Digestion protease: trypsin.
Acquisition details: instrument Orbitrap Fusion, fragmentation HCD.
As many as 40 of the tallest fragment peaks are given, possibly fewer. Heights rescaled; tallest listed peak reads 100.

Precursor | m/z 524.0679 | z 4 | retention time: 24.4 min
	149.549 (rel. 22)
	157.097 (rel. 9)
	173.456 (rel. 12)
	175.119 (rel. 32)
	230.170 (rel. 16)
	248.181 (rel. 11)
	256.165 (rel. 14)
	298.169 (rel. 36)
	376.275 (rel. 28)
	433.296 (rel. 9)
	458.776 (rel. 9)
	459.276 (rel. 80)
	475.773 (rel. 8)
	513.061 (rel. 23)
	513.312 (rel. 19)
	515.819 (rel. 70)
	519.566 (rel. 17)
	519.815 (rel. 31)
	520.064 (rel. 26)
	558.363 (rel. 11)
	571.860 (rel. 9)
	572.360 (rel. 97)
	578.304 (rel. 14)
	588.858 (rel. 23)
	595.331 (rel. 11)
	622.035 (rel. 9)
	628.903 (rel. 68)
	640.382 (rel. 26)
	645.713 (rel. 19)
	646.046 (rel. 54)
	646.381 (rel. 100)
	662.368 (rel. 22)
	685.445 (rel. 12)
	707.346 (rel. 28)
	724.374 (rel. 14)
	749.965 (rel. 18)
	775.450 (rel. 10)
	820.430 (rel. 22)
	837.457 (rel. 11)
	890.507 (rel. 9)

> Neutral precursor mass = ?
2092.242 Da [(m/z − 1.00728) × 4].

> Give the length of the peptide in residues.
It contains 13 residues.

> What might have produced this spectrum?
(+229.16)-K(+229.16)TNDLLLLETYRR (0.99)

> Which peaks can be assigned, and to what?
y1 +R = 175.119, y4 +TYR = 595.331, y4++ = 298.169, y5 +E = 724.374, y6 +L = 837.457, y7++ +L = 475.773, y9++ +LL = 588.858, b4++ = 459.276, b5++ +L = 515.819, b6++ +L = 572.360, b7++ +L = 628.903, b8++ +L = 685.445, b9++ +E = 749.965, b12+++ +TYR = 640.382, y4-NH3 = 578.304, y5-NH3 = 707.346, y6-NH3 = 820.430, p-H2O++++ = 519.566, p-NH3++++ = 519.815, cleaved tag = 230.170, p-NH3++++ M+1 = 520.064

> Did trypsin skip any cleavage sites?
Number missed: 2, directly after K1 and R12.